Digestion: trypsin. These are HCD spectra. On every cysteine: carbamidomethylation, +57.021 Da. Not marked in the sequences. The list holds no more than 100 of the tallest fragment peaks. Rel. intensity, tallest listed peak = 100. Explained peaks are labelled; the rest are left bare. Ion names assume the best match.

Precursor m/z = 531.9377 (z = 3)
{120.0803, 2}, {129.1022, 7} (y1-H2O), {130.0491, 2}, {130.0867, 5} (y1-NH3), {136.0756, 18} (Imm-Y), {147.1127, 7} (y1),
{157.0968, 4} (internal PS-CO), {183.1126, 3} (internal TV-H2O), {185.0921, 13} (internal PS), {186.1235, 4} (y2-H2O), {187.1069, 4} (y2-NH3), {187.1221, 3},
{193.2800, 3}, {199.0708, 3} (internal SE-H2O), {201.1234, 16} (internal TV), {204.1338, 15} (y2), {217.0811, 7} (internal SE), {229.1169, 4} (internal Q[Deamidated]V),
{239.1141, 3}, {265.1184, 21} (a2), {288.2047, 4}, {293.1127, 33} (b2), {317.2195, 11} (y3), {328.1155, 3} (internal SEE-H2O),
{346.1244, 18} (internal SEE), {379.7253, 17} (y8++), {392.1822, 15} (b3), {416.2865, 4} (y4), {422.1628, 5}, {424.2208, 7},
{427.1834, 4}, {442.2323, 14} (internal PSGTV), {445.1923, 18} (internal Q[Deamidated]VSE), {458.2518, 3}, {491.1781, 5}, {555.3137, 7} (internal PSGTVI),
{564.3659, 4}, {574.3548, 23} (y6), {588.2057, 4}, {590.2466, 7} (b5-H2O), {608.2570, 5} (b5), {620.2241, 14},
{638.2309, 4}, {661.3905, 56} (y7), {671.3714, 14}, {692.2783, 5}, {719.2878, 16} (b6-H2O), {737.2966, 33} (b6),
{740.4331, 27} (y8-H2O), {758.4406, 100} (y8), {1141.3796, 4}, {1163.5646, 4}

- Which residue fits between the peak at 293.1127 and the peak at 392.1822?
  The gap is 99.0695, which matches valine (V), residue mass 99.0684.

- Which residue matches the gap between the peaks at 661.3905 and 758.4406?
  Gap: 97.0501 | Match: proline (P) | Residue mass: 97.0528

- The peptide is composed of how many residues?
  Residue count: 15.

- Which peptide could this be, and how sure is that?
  {"YQ[Deamidated]VSEEVPSGTVIGK": "confident, 99%"}